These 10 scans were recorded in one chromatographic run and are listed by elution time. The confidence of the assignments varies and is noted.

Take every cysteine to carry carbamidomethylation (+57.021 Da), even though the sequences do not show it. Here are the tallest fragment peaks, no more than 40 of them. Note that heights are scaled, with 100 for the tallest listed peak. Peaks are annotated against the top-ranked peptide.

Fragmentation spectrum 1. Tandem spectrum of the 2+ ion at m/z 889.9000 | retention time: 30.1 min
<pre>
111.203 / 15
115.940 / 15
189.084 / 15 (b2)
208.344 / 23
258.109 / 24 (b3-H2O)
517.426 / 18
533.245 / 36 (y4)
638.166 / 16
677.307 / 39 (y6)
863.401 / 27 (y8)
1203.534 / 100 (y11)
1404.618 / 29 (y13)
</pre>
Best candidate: TSSVSNPQDSVGSPCSR[Methyl] [low, 40%]

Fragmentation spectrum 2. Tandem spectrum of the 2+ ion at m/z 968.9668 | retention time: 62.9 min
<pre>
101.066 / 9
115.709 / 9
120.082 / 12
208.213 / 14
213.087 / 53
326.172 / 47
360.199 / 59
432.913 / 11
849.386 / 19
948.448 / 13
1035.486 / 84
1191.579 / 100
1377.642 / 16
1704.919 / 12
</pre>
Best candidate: unassigned

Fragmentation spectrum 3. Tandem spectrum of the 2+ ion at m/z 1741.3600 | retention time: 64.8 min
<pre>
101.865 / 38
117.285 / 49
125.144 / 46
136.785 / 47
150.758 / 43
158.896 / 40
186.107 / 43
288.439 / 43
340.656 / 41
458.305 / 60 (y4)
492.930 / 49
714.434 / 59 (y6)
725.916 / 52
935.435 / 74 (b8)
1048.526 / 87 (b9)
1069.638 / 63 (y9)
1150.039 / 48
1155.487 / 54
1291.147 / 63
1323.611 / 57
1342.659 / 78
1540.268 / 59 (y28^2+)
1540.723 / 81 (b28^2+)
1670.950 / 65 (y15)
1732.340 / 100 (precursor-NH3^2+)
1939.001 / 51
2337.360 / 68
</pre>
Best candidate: LCQPEGIHICDGTEAENTATLTLLEQQGLIR selected as M+1 [fairly high, 90%]
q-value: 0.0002

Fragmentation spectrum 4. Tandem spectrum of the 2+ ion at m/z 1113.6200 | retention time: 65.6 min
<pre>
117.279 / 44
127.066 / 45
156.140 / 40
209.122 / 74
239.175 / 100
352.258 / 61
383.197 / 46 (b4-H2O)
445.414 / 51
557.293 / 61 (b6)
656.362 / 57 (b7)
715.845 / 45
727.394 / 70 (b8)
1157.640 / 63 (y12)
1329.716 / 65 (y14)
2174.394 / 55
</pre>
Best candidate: [Acetyl]-LSGTVGVAAVTAGPGLTNTVTAVK [low, 40%]

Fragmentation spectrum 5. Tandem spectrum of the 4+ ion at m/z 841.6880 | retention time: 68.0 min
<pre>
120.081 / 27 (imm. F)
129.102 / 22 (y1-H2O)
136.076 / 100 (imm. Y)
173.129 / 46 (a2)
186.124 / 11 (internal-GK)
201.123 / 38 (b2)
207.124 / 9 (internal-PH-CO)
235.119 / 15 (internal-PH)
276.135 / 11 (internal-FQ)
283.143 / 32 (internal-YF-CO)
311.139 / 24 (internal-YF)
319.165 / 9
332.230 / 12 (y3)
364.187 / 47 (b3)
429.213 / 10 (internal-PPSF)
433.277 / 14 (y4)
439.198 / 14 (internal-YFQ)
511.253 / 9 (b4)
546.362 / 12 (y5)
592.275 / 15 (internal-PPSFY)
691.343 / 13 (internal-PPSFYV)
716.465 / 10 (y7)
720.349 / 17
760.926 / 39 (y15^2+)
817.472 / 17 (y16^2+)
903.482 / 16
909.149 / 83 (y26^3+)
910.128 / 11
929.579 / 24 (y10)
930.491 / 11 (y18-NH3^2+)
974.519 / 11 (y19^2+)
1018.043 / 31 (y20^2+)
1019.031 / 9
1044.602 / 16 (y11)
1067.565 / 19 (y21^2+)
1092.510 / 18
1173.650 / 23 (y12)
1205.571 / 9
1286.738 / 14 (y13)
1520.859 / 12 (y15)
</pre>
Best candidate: SIYFQPPSFYVSAQDLPHIEN[Deamidated]GGVAVLTGKK [high, 99%]
Error: +1.2 ppm; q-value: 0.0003

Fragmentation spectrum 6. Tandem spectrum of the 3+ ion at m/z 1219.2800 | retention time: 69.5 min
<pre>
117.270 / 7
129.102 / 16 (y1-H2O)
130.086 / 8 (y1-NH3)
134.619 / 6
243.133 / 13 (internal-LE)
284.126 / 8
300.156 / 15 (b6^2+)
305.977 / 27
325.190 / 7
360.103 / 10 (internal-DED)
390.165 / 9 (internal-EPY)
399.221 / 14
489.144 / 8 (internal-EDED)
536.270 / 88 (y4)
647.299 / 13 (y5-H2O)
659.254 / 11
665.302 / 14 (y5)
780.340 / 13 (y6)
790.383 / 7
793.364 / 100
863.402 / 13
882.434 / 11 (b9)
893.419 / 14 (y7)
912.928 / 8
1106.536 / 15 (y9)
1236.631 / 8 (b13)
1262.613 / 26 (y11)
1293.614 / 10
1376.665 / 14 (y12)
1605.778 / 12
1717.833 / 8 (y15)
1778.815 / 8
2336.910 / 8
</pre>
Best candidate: EVQKGGPADLAGLEDEDVIIEVNGVNVLDEPYEK selected as M+2 [fairly high, 85%]
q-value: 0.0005

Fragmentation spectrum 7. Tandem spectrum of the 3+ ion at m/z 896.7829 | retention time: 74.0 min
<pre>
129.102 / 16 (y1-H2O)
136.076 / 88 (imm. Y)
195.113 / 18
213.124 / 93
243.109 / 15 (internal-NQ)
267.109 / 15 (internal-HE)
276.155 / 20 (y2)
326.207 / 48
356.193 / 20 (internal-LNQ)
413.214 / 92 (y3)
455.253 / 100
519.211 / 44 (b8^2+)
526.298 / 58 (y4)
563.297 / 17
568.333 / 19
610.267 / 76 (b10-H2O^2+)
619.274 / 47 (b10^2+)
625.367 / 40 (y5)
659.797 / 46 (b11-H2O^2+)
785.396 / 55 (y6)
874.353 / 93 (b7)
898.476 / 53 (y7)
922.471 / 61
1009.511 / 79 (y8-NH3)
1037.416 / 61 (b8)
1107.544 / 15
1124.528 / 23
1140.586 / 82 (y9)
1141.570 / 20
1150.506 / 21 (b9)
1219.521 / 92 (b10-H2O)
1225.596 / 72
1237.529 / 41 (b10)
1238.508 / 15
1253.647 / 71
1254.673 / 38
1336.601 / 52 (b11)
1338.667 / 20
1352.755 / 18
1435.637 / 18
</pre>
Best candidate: R[Methyl]MPCAEDYLSVVLNQLCVLHEK [very low, 30%] or RMPCAE[Methyl]DYLSVVLNQLCVLHEK [very low, 30%] or RMPCAED[Methyl]YLSVVLNQLCVLHEK [very low, 25%]

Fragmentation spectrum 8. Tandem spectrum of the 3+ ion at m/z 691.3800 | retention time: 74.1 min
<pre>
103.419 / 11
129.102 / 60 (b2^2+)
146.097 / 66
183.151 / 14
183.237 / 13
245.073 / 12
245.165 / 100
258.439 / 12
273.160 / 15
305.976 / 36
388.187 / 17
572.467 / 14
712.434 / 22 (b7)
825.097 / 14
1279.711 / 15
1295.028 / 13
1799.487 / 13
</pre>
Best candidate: KKPGTSLERTPVPSAEAFR selected as M+1 [very low, 30%]

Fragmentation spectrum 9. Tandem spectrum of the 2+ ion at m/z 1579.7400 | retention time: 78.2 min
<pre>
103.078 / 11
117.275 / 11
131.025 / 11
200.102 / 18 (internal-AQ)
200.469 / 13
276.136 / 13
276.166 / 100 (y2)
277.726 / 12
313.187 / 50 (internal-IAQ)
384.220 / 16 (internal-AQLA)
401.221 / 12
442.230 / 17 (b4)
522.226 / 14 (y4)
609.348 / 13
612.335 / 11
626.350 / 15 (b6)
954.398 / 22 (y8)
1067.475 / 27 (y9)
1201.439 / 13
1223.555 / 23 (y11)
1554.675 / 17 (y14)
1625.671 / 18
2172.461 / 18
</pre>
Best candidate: EIAQLAVSWQATAYASEDGVLTEAMMDTR selected as M+1 [medium, 75%] or EIAQLAVSWQ[Deamidated]ATAYASEDGVLTEAMMDTR [very low, 15%]

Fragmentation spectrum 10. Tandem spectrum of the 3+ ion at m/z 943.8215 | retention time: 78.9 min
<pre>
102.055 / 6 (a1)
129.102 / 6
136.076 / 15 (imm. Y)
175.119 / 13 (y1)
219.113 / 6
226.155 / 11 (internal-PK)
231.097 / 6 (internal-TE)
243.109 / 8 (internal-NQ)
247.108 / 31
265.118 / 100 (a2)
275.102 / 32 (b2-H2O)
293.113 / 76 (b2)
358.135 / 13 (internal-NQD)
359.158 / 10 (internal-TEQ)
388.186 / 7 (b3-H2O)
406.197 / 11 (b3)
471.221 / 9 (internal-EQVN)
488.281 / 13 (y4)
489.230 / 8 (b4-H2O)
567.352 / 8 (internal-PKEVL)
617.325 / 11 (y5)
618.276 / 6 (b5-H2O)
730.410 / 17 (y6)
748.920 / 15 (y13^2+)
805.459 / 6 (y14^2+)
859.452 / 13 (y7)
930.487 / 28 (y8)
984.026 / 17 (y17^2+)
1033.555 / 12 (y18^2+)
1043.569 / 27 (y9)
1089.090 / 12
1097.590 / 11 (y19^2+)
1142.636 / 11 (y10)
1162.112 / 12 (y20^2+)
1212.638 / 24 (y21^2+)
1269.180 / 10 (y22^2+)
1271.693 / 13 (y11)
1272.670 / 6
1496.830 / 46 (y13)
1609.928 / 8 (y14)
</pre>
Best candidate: [Acetyl]-SYLTEQVNQDLPKEVLAELEALER [fairly high, 85%]
Error: -0.6 ppm; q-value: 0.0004

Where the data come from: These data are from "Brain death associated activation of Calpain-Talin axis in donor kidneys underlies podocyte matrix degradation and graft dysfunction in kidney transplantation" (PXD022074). The analysed material came from Homo sapiens. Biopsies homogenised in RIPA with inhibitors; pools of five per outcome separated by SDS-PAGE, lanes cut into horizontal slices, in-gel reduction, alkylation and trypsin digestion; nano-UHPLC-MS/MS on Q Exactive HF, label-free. Sample details: run type: fraction series; material: kidney cortex biopsy, pooled; fraction: gel slice 11. The protein sample was treated with trypsin for digestion. Note that the instrument was Q Exactive HF.